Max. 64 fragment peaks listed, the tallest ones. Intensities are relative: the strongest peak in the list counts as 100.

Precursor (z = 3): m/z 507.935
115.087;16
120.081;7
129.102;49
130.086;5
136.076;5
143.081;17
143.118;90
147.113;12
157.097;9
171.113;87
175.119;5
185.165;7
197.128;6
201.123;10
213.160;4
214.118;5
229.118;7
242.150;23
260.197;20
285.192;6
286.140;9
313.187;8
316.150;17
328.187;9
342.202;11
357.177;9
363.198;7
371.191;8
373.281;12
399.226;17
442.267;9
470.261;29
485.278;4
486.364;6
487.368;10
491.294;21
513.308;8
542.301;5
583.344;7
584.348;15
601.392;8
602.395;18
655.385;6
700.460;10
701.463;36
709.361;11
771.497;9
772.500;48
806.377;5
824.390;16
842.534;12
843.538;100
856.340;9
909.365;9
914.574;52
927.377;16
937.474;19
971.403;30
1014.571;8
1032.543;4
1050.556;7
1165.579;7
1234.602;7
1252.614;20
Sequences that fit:
- GVISDILDW[+31.9898]KTSR, 90%
PTMs: dioxidation on W9 | Elemental formula: C66H108N18O23 | Monoisotopic mass: 1520.7835 Da | Bonds covered: 10 of 12 | Species: Homo sapiens | Neutral mass: 1520.783 Da | Order not fixed by the main ion series: G1-V2, T11-S12
Labelled peaks: {"y1": 175.12, "y3": 363.20, "y4": 491.29, "y5": 709.36, "y6": 824.39, "y7": 937.47, "y8": 1050.56, "y9": 1165.58, "y10": 1252.61, "b2": 157.10, "y6-H2O": 806.38, "y8-H2O": 1032.54, "y10-H2O": 1234.60, "a2": 129.10}

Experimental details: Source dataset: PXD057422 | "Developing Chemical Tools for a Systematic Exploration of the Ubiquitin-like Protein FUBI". Species sampled: Homo sapiens. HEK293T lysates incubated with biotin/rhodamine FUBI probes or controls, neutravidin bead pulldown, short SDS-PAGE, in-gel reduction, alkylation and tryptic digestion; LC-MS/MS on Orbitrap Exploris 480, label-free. Digestion was done with trypsin. MS/MS acquired on Orbitrap Exploris 480. Processing: isotope clusters collapsed and converted to charge 1; other peaks left as measured.